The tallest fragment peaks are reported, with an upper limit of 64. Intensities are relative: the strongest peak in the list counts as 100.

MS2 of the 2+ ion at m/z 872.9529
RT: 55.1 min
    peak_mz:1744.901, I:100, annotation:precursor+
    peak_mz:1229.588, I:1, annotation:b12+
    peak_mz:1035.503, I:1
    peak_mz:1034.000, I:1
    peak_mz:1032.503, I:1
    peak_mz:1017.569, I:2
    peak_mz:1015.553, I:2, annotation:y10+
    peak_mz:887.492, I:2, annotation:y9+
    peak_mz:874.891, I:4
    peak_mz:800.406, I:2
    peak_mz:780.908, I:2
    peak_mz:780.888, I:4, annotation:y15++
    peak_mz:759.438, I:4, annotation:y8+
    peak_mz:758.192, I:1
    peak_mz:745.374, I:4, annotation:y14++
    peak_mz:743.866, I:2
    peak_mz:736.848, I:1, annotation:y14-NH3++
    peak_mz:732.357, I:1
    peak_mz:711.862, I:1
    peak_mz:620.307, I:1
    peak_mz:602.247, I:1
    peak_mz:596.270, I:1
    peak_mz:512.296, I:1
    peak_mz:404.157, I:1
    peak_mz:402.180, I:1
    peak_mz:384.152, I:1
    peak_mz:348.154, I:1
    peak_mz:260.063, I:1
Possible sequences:
- AIAAC[+57.0215]DKQQGSVANAIK	0.90
PTMs: carbamidomethylation on C5; Calculated mass: 1743.8938 Da; Bond coverage: 6 of 16; Source protein: Outer membrane transport energization protein ExbB (SAMN05444388_11113, A0A1M5T6X2); Protein's organism: Flavobacterium johnsoniae; Observed mass: 1743.891 Da; Termini: one end was not made by the enzyme

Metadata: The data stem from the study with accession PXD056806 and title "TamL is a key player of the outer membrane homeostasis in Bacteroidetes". The sample is from Flavobacterium johnsoniae. The study asks what the TamA-like lipoprotein TamL does in the Bacteroidota Flavobacterium johnsoniae, using an IPTG-controlled TamL depletion strain. Cells were grown with IPTG (TamL expressed) or without it (TamL depleted), and outer membrane fractions and outer membrane vesicles were compared by label-free proteomics, with lipidomics and pull-downs as further analyses. The sample: medium: CYE medium. Proteolysis: trypsin. Acquisition instrument: timsTOF Pro.